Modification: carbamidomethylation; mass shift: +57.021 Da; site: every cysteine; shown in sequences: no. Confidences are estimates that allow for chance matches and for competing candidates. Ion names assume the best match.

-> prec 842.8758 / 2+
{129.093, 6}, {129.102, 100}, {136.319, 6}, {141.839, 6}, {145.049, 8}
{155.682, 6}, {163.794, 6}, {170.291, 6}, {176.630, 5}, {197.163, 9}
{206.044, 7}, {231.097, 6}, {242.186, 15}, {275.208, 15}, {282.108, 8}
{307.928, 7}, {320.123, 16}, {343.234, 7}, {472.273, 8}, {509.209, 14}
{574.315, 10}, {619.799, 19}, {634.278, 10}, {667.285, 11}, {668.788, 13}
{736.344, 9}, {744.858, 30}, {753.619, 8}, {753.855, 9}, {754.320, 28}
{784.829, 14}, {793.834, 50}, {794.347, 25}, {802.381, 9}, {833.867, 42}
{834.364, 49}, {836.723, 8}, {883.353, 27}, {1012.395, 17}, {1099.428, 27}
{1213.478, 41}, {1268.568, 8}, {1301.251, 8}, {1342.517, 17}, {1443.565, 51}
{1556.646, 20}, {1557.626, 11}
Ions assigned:
  509.209 y(4)
  667.285 y(6) +SA
  754.320 y(7) +S
  883.353 y(8) +E
  1012.395 y(9) +E
  1099.428 y(10) +S
  1213.478 y(11) +N
  1342.517 y(12) +E
  1443.565 y(13) +T
  1556.646 y(14) +L
  242.186 b(2) +KL
  343.234 b(3) +T
  472.273 b(4) +E
  802.381 b(7) +NSE
  833.867 parent-H2O^2
  834.364 parent-NH3^2
  231.097 int(TE)
  1557.626 y(14) iso1
Peptide candidates:
1. KLTENSEESSASCSR (confidence 99%)
Molecular formula: C64H109N21O30S; Calculated mass: 1683.7370 Da; Precursor error: +0.0 ppm; Share of listed intensity explained: 48%; Source protein: CWF19-like protein 2 (Cwf19l2, Q8BG79); Species: Mus musculus; Precursor neutral mass: 1683.737 Da; Order not fixed by the main ion series: S10-A11, S12-R15

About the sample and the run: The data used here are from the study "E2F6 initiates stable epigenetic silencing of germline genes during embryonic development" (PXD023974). Sample origin: Mus musculus. Instrument for these spectra: Q Exactive Plus.